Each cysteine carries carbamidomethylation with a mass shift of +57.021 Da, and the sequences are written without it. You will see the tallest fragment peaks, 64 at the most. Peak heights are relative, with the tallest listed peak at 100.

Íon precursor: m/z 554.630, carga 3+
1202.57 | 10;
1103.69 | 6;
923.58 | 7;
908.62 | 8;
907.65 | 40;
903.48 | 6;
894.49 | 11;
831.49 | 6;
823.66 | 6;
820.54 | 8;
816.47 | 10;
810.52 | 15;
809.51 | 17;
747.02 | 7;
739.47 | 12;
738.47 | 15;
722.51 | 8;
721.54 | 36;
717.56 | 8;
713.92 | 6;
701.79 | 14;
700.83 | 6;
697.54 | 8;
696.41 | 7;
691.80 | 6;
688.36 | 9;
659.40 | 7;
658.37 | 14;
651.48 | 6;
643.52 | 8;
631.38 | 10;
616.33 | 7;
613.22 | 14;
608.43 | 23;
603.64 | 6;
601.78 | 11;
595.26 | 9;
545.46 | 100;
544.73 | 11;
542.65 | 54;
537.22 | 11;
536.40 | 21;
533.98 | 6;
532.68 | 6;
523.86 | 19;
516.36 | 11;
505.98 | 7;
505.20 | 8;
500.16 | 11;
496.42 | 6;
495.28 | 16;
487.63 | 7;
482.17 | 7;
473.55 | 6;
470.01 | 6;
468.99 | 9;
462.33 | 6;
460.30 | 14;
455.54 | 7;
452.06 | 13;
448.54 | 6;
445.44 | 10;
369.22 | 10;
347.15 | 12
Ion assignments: 347.15 [y3 +EAK], 460.30 [y4 +L], 688.36 [y6 +EV], 816.47 [y8 +GA], 473.55 [y9++ +E], 523.86 [y10++ +T], 700.83 [y14++], 545.46 [b5], 616.33 [b6 +A], 717.56 [b7 +T], 903.48 [b9 +EG], 452.06 [b9++], 1103.69 [b11 +AE], 1202.57 [b12 +V], 601.78 [b12++], 658.37 [b13++ +L], 713.92 [b14-H2O++]
Peptide call: FNGILATEGAEVLEAK (99%)
PTMs: none | Calculated mass: 1660.8672 Da | Source protein: Small ribosomal subunit protein bS6 (rpsF, A6QE47) | Residues: 26-41 | Species: Staphylococcus aureus | Residues the ladder does not order: F1-N2, G3-L5, E14-K16

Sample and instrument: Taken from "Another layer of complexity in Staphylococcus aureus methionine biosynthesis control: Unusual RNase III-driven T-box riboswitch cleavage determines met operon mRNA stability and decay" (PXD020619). Taxonomy: Staphylococcus aureus subsp. aureus str. Newman. Cleaved with trypsin. Method used for fragmentation: CID. The fragment scans are low resolution (about ±0.5 m/z).